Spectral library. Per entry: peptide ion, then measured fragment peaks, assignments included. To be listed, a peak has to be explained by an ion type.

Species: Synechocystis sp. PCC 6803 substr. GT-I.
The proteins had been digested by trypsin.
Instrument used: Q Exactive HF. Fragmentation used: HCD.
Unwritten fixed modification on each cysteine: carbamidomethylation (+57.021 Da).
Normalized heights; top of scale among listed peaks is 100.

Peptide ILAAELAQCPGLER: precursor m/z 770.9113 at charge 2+
[1243.609, 33] <y_11>
[1172.574, 49] <y_10>
[1043.529, 54] <y_9>
[930.447, 100] <y_8>
[859.409, 54] <y_7>
[731.350, 48] <y_6>
[571.320, 48] <y_5>
[498.292, 20] <b_5>
[385.209, 34] <int(LAAE)>
[304.161, 10] <y_2>
[298.212, 35] <b_3>
[272.124, 18] <int(AAE)>
[256.166, 10] <int(LAA)>
[227.175, 70] <b_2>
[199.181, 44] <a_2>
[175.119, 35] <y_1>
Posterior probability: 99%

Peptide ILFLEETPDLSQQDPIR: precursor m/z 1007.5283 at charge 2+
[1787.874, 5] <y_15>
[1640.809, 10] <y_14>
[1527.729, 22] <y_13>
[1510.722, 5] <y_13-18 M+1>
[1509.708, 4] <y_13-18>
[1398.688, 25] <y_12>
[1380.675, 7] <y_12-18>
[1269.645, 30] <y_11>
[1168.596, 100] <y_10>
[1151.570, 1] <y_10-17>
[1071.540, 4] <y_9>
[956.515, 14] <y_8>
[885.939, 3] <y_15-17^2>
[843.433, 13] <y_7>
[828.451, 3] <b_7-18>
[756.401, 5] <y_6>
[745.411, 3] <b_6>
[717.416, 1] <a_6>
[628.340, 5] <y_5>
[616.372, 5] <b_5>
[588.376, 1] <a_5>
[584.801, 3] <y_10^2>
[519.244, 5] <int(FLEE)>
[503.287, 10] <int(LFLE)>
[500.282, 4] <y_4>
[487.329, 3] <b_4>
[473.224, 3] <int(LEET)>
[459.332, 3] <a_4>
[390.202, 8] <int(FLE)>
[385.256, 34] <y_3>
[374.244, 31] <b_3>
[372.177, 6] <int(LEE)>
[360.140, 3] <int(EET)>
[342.128, 3] <int(EET-18)>
[261.160, 15] <int(LF)>
[259.092, 3] <int(EE)>
[243.134, 5] <int(LE)>
[233.165, 10] <int(LF-28)>
[227.175, 34] <b_2>
[215.139, 2] <int(LE-28)>
[213.087, 1] <int(PD)>
[199.181, 13] <a_2>
[175.119, 4] <y_1>
Posterior probability: 99%

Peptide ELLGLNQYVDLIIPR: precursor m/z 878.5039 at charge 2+
[1513.868, 12] <y_13>
[1400.793, 56] <y_12>
[1343.765, 14] <y_11>
[1230.683, 100] <y_10>
[1213.652, 11] <y_10-17>
[1116.640, 40] <y_9>
[1099.614, 14] <y_9-17>
[988.583, 57] <y_8>
[825.520, 50] <y_7>
[751.404, 5] <b_7-17>
[726.451, 44] <y_6>
[611.425, 34] <y_5>
[508.314, 11] <b_5-18>
[498.335, 22] <y_4>
[413.240, 22] <b_4>
[398.239, 9] <int(LGLN)>
[395.228, 26] <b_4-18>
[385.256, 56] <y_3>
[356.218, 3] <b_3>
[338.207, 21] <b_3-18>
[324.229, 4] <int(IIP)>
[285.155, 4] <int(GLN)>
[284.197, 5] <int(LLG)>
[272.172, 98] <y_2>
[255.146, 5] <y_2-17>
[243.134, 56] <b_2>
[243.109, 11] <int(NQ)>
[225.124, 12] <b_2-18>
[215.139, 51] <a_2>
[211.145, 5] <int(IP)>
[175.119, 16] <y_1>
[171.113, 11] <int(LG)>
[143.118, 10] <int(LG-28)>
[136.076, 4] <immonium Y>
Posterior probability: 99%

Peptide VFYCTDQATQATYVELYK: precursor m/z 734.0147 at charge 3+
[1268.653, 12] <y_11-18>
[1215.630, 18] <y_10>
[1197.609, 8] <y_10-18>
[1114.578, 30] <y_9>
[1097.554, 21] <y_9-17>
[1068.442, 9] <b_9-18>
[986.520, 81] <y_8>
[985.408, 19] <b_8>
[968.506, 12] <y_8-18>
[915.480, 83] <y_7>
[914.372, 19] <b_7>
[814.435, 52] <y_6>
[786.312, 15] <b_6>
[651.372, 39] <y_5>
[570.238, 11] <b_4>
[552.304, 35] <y_4>
[548.788, 11] <y_9-18^2>
[540.179, 10] <int(YCTD)>
[505.172, 9] <int(CTDQ)>
[493.228, 8] <int(TYVE)>
[423.260, 27] <y_3>
[410.208, 15] <b_3>
[392.182, 10] <int(YVE)>
[377.112, 13] <int(CTD)>
[345.140, 8] <int(TDQ)>
[342.203, 9] <int(VEL)>
[324.101, 22] <int(YC)>
[310.176, 32] <y_2>
[301.150, 10] <int(QAT)>
[283.142, 17] <int(QAT-18)>
[265.118, 9] <int(TY)>
[247.144, 67] <b_2>
[244.093, 9] <int(DQ)>
[237.124, 10] <int(TY-28)>
[230.114, 20] <int(TQ)>
[229.118, 10] <int(VE)>
[219.149, 100] <a_2>
[212.103, 9] <int(TQ-18)>
Posterior probability: 99%